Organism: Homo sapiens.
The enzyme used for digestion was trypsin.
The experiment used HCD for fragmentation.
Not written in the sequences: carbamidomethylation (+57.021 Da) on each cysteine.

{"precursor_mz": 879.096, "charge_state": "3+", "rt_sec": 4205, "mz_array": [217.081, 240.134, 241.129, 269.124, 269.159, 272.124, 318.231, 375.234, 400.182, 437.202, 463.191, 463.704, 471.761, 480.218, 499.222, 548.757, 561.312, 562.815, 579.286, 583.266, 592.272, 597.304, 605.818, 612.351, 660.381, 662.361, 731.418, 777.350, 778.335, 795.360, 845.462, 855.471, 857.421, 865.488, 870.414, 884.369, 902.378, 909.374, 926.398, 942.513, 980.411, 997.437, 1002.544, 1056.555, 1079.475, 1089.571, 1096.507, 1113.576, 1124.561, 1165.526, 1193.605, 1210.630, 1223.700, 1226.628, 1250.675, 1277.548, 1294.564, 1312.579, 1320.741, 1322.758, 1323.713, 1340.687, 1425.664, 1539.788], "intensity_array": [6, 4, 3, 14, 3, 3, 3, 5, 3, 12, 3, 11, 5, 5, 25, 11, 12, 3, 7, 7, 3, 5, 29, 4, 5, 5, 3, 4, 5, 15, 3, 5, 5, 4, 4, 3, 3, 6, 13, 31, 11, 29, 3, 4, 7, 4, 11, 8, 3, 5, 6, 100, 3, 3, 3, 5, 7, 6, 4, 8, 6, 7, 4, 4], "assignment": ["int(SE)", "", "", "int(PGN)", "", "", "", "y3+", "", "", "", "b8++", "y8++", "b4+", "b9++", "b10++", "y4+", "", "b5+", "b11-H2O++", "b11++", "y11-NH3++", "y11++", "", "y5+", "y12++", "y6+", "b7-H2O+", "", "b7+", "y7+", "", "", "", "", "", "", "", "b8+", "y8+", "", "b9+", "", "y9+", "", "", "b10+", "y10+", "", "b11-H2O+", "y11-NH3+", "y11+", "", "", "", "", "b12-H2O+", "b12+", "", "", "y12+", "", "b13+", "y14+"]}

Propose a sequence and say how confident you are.
[Carbamyl]-HGLEVSEMAVSELPGNPNAVWTVR
Assignment confidence: 0.99